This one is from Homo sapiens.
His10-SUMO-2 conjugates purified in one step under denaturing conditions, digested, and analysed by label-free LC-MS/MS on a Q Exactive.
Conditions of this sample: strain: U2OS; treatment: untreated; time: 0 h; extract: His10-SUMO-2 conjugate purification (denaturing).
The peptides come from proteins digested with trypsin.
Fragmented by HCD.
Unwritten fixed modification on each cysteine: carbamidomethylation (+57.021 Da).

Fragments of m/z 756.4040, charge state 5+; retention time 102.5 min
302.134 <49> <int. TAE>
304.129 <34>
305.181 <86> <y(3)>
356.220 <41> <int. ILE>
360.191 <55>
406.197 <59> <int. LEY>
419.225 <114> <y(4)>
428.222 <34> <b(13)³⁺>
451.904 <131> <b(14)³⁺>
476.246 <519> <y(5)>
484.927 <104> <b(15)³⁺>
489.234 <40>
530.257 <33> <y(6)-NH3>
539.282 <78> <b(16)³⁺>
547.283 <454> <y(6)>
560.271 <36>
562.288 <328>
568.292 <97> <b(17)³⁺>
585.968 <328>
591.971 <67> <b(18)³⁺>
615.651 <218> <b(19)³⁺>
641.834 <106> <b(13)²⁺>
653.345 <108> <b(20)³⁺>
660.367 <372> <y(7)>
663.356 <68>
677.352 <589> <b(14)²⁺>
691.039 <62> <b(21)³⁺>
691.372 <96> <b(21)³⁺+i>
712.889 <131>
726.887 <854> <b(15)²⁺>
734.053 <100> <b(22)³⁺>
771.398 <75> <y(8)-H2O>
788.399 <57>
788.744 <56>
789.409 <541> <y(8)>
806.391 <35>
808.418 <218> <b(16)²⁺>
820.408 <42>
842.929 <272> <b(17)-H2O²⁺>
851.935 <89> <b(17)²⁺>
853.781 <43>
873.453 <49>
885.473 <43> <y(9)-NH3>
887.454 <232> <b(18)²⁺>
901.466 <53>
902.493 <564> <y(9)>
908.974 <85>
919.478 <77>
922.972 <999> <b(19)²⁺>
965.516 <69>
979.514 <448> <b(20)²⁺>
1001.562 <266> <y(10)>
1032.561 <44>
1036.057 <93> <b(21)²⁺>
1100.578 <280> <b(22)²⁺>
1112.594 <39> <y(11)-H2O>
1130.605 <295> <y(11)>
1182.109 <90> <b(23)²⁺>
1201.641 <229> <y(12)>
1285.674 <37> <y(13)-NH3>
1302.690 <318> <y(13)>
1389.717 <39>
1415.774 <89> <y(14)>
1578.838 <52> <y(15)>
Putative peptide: SRTTSHGRVGATAAVYSAAILEYLTAEVLELAGNASK 99%
Chemical formula: C164H269N47O55
Theoretical neutral mass: 3776.9697 Da
Precursor error: +3.7 ppm
Intensity explained: 85%
Bond coverage: 22 of 36
Protein's organism: Homo sapiens
Precursor neutral mass: 3776.984 Da
Order not fixed by the main ion series: S1-A13, A35-K37